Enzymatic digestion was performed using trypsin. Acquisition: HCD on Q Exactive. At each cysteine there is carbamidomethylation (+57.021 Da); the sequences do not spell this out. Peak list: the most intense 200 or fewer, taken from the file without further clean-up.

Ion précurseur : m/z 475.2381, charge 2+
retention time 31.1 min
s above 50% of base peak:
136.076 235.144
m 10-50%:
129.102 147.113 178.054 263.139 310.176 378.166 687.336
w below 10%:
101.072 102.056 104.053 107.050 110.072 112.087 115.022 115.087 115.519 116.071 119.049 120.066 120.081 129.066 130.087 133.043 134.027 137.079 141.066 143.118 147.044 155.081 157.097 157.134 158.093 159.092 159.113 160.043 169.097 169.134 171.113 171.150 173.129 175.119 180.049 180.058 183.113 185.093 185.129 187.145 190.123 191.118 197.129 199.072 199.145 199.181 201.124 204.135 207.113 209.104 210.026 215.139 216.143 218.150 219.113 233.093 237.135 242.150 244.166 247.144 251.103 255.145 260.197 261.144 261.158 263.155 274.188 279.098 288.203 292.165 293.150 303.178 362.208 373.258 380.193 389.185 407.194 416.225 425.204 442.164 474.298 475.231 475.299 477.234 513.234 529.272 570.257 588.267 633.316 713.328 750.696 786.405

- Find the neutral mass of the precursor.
  Result 948.462 Da; calc: (m/z − 1.00728) × 2.

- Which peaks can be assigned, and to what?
  y1-H2O = 129.102 | y1-NH3 = 130.087 | Y immonium = 136.076 | Y immonium 13C = 137.079 | y1 = 147.113 | int VV-CO = 171.150 | int VV = 199.145 | a2 = 235.144 | int YD-CO = 251.103 | b2 = 263.139 | int YD = 279.098 | y2-H2O = 292.165 | y2-NH3 = 293.150 | y2 = 310.176 | b3 = 362.208 | int VYD = 378.166 | y3-H2O = 407.194 | y3 = 425.204 | int YDY = 442.164 | int VVYD = 477.234 | y4-H2O = 570.257 | y4 = 588.267 | y5 = 687.336 | y6 = 786.405

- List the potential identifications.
  1. YVVYDYK 99%

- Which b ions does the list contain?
  b2 and b3.